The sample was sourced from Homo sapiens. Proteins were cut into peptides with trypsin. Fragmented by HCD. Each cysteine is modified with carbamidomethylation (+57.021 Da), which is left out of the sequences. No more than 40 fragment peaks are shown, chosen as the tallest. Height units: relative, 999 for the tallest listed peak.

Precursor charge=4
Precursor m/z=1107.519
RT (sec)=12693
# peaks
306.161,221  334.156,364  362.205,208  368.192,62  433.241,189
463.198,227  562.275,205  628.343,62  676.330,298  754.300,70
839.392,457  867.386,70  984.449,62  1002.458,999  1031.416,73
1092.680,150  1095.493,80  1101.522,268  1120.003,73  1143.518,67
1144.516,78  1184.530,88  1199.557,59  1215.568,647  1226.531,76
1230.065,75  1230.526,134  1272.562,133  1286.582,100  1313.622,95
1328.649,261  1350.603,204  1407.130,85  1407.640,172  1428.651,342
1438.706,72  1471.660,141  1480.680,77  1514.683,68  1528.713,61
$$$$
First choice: FWEVISDEHGIDPTGTYHGDSDLQLERINVYYNEATGGK isolated at M+1 - 45%; else FWEVISDEHGIDPTGTYHGDSDLQLER(+0.98)INVYYNEATGGK - 20%; else FWEVISDEHGIDPTGTYHGDSDLQLERIN(+0.98)VYYNEATGGK - 15%; else FWEVISDEHGIDPTGTYHGDSDLQ(+0.98)LERINVYYNEATGGK - 10%
Protein: Tubulin beta-4B chain (TUBB4B, P68371) | Position in protein: 20-58 | Species: Homo sapiens
Peak identities, assuming the first:
mz,ion
362.205,y4
433.241,y5
676.330,y7
839.392,y8
1002.458,y9
1101.522,y10
1215.568,y11
1328.649,y12
334.156,b2
463.198,b3
562.275,b4
1143.518,b9
1313.622,b11
1428.651,b12
1286.582,b23 2+
1350.603,b24 2+
1407.130,b25 2+
1471.660,b26 2+
984.449,y9-H2O
1120.003,b20-H2O 2+
306.161,a2
1144.516,b9 iso1
1407.640,b25 2+ iso1